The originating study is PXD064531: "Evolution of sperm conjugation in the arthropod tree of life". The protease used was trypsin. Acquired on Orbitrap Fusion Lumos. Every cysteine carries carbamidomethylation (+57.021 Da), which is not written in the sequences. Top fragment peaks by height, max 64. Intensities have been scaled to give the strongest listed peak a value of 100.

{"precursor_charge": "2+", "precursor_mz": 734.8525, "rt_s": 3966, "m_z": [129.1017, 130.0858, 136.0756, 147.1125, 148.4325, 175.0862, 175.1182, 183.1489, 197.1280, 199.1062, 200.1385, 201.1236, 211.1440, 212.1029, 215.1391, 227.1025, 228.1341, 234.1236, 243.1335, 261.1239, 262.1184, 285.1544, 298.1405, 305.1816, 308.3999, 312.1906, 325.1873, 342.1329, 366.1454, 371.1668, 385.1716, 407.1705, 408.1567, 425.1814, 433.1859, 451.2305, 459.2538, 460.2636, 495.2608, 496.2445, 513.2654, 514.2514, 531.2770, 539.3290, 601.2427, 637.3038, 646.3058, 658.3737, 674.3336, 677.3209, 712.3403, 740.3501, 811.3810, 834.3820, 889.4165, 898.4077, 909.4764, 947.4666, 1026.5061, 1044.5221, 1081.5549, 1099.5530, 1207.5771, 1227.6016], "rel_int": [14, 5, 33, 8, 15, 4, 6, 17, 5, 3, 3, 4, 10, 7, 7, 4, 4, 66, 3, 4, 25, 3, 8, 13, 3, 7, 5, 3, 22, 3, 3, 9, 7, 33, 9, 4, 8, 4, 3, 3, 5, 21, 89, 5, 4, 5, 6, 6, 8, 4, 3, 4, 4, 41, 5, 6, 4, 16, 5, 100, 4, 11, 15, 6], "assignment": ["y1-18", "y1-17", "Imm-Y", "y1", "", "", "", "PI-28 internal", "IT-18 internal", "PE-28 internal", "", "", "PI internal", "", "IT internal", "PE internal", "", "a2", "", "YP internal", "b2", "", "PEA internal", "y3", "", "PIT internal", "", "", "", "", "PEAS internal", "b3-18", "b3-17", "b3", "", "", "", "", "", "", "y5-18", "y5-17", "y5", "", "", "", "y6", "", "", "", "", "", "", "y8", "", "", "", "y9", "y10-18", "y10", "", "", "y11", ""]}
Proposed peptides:
1. NFYPITSDPEASK, probability 99%
Modified residues: none | Formula: C66H97N15O23 | Calculated monoisotopic mass: 1467.6882 Da | Matched intensity: 75% | Bonds covered: 8 of 12 | Order not fixed by the main ion series: N1-F2, T6-S7, P9-E10, A11-S12